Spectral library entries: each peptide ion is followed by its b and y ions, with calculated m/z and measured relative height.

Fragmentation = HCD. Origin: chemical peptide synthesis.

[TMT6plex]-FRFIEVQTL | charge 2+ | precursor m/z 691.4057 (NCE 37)
<peak mz="132.102" i="18"/> <y1>
<peak mz="233.150" i="32"/> <y2>
<peak mz="361.208" i="2"/> <y3>
<peak mz="377.239" i="3"/> <b1>
<peak mz="397.250" i="7"/> <b4(2+)>
<peak mz="461.771" i="94"/> <b5(2+)>
<peak mz="511.305" i="31"/> <b6(2+)>
<peak mz="533.340" i="6"/> <b2>
<peak mz="575.335" i="100"/> <b7(2+)>
<peak mz="625.858" i="21"/> <b8(2+)>
<peak mz="680.408" i="3"/> <b3>
<peak mz="793.492" i="4"/> <b4>
<peak mz="922.535" i="46"/> <b5>
<peak mz="1005.573" i="6"/> <y8>
<peak mz="1021.603" i="20"/> <b6>
<peak mz="1149.662" i="14"/> <b7>
<peak mz="1250.709" i="1"/> <b8>

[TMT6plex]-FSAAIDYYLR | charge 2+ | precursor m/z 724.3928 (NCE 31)
<peak mz="175.119" i="22"/> <y1>
<peak mz="288.203" i="3"/> <y2>
<peak mz="377.239" i="14"/> <b1>
<peak mz="451.266" i="3"/> <y3>
<peak mz="464.271" i="8"/> <b2>
<peak mz="535.308" i="9"/> <b3>
<peak mz="606.345" i="17"/> <b4>
<peak mz="614.330" i="91"/> <y4>
<peak mz="719.429" i="13"/> <b5>
<peak mz="729.357" i="5"/> <y5>
<peak mz="834.456" i="100"/> <b6>
<peak mz="842.441" i="4"/> <y6>
<peak mz="913.478" i="8"/> <y7>
<peak mz="984.515" i="8"/> <y8>
<peak mz="997.519" i="27"/> <b7>
<peak mz="1071.547" i="30"/> <y9>
<peak mz="1160.583" i="19"/> <b8>
<peak mz="1273.667" i="9"/> <b9>

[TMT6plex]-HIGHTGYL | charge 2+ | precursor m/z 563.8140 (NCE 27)
<peak mz="295.165" i="6"/> <y2>
<peak mz="337.700" i="17"/> <b4(2+)>
<peak mz="367.229" i="6"/> <b1>
<peak mz="388.224" i="34"/> <b5(2+)>
<peak mz="416.735" i="65"/> <b6(2+)>
<peak mz="453.234" i="16"/> <y4>
<peak mz="480.313" i="7"/> <b2>
<peak mz="498.267" i="100"/> <b7(2+)>
<peak mz="537.335" i="13"/> <b3>
<peak mz="647.315" i="6"/> <y6>
<peak mz="674.394" i="27"/> <b4>

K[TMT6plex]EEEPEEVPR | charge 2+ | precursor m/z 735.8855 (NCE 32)
<peak mz="175.119" i="21"/> <y1>
<peak mz="272.172" i="26"/> <y2>
<peak mz="371.240" i="62"/> <y3>
<peak mz="487.308" i="27"/> <b2>
<peak mz="500.283" i="46"/> <y4>
<peak mz="550.769" i="17"/> <b7(2+)>
<peak mz="616.350" i="31"/> <b3>
<peak mz="726.378" i="90"/> <y6>
<peak mz="745.393" i="100"/> <b4>
<peak mz="855.421" i="28"/> <y7>
<peak mz="971.488" i="35"/> <b6>
<peak mz="984.463" i="17"/> <y8>
<peak mz="1100.531" i="53"/> <b7>
<peak mz="1199.599" i="46"/> <b8>

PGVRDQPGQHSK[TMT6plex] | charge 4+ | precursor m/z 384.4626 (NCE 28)
<peak mz="155.081" i="4"/> <b2>
<peak mz="263.143" i="9"/> <b5(2+)>
<peak mz="300.687" i="16"/> <y3(2+)>
<peak mz="327.172" i="6"/> <b6(2+)>
<peak mz="358.181" i="6"/> <b10(3+)>
<peak mz="364.716" i="2"/> <y4(2+)>
<peak mz="375.698" i="7"/> <b7(2+)>
<peak mz="376.276" i="18"/> <y1>
<peak mz="387.192" i="5"/> <b11(3+)>
<peak mz="393.227" i="2"/> <y5(2+)>
<peak mz="404.209" i="5"/> <b8(2+)>
<peak mz="441.753" i="13"/> <y6(2+)>
<peak mz="460.923" i="8"/> <y10(3+)>
<peak mz="463.308" i="44"/> <y2>
<peak mz="468.238" i="13"/> <b9(2+)>
<peak mz="479.930" i="100"/> <y11(3+)>
<peak mz="525.278" i="5"/> <b5>
<peak mz="536.768" i="1"/> <b10(2+)>
<peak mz="600.367" i="8"/> <y3>
<peak mz="653.337" i="7"/> <b6>
<peak mz="807.411" i="4"/> <b8>

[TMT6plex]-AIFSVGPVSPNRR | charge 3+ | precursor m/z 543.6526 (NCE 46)
<peak mz="175.119" i="63"/> <y1>
<peak mz="271.662" i="6"/> <y4(2+)>
<peak mz="301.207" i="74"/> <b1>
<peak mz="315.178" i="6"/> <y5(2+)>
<peak mz="331.220" i="3"/> <y2>
<peak mz="364.712" i="2"/> <y6(2+)>
<peak mz="413.238" i="7"/> <y7(2+)>
<peak mz="414.291" i="100"/> <b2>
<peak mz="441.749" i="9"/> <y8(2+)>
<peak mz="445.263" i="2"/> <y3>
<peak mz="534.799" i="2"/> <y10(2+)>
<peak mz="542.316" i="8"/> <y4>
<peak mz="561.360" i="83"/> <b3>
<peak mz="608.333" i="3"/> <y11(2+)>
<peak mz="629.348" i="9"/> <y5>
<peak mz="648.392" i="87"/> <b4>
<peak mz="664.875" i="1"/> <y12(2+)>
<peak mz="728.416" i="5"/> <y6>
<peak mz="747.460" i="11"/> <b5>
<peak mz="804.482" i="33"/> <b6>
<peak mz="825.469" i="6"/> <y7>
<peak mz="882.490" i="7"/> <y8>
<peak mz="1068.591" i="2"/> <y10>

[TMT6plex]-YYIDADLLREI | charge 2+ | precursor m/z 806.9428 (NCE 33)
<peak mz="261.145" i="2"/> <y2>
<peak mz="393.234" i="41"/> <b1>
<peak mz="417.246" i="6"/> <y3>
<peak mz="530.330" i="11"/> <y4>
<peak mz="556.297" i="28"/> <b2>
<peak mz="643.414" i="100"/> <y5>
<peak mz="669.381" i="17"/> <b3>
<peak mz="676.874" i="39"/> <b9(2+)>
<peak mz="741.396" i="20"/> <b10(2+)>
<peak mz="758.441" i="5"/> <y6>
<peak mz="784.408" i="81"/> <b4>
<peak mz="829.478" i="83"/> <y7>
<peak mz="855.445" i="6"/> <b5>
<peak mz="944.505" i="14"/> <y8>
<peak mz="970.472" i="85"/> <b6>
<peak mz="1057.589" i="12"/> <y9>
<peak mz="1083.556" i="20"/> <b7>
<peak mz="1196.640" i="8"/> <b8>
<peak mz="1220.652" i="24"/> <y10>

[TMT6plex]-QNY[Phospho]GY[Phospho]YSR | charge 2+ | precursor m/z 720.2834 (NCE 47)
<peak mz="175.119" i="100"/> <y1>
<peak mz="262.151" i="28"/> <y2>
<peak mz="358.229" i="47"/> <b1>
<peak mz="425.214" i="21"/> <y3>
<peak mz="472.272" i="47"/> <b2>
<peak mz="715.301" i="16"/> <b3>
<peak mz="725.265" i="13"/> <y5>
<peak mz="772.323" i="36"/> <b4>
<peak mz="1015.352" i="5"/> <b5>

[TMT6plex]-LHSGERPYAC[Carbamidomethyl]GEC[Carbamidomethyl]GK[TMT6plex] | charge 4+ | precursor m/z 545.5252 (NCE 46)
<peak mz="188.642" i="2"/> <y1(2+)>
<peak mz="217.152" i="3"/> <y2(2+)>
<peak mz="240.660" i="14"/> <b2(2+)>
<peak mz="284.176" i="3"/> <b3(2+)>
<peak mz="297.168" i="3"/> <y3(2+)>
<peak mz="303.842" i="3"/> <b6(3+)>
<peak mz="336.193" i="3"/> <b7(3+)>
<peak mz="343.254" i="39"/> <b1>
<peak mz="376.276" i="37"/> <y1>
<peak mz="377.208" i="2"/> <b5(2+)>
<peak mz="390.200" i="3"/> <y5(2+)>
<peak mz="390.547" i="5"/> <b8(3+)>
<peak mz="433.297" i="100"/> <y2>
<peak mz="455.259" i="12"/> <b6(2+)>
<peak mz="480.313" i="16"/> <b2>
<peak mz="503.785" i="5"/> <b7(2+)>
<peak mz="567.345" i="3"/> <b3>
<peak mz="585.317" i="25"/> <b8(2+)>
<peak mz="593.328" i="43"/> <y3>
<peak mz="620.835" i="12"/> <b9(2+)>
<peak mz="624.367" i="2"/> <b4>
<peak mz="700.851" i="5"/> <b10(2+)>
<peak mz="729.362" i="4"/> <b11(2+)>
<peak mz="753.409" i="8"/> <b5>
<peak mz="779.392" i="5"/> <y5>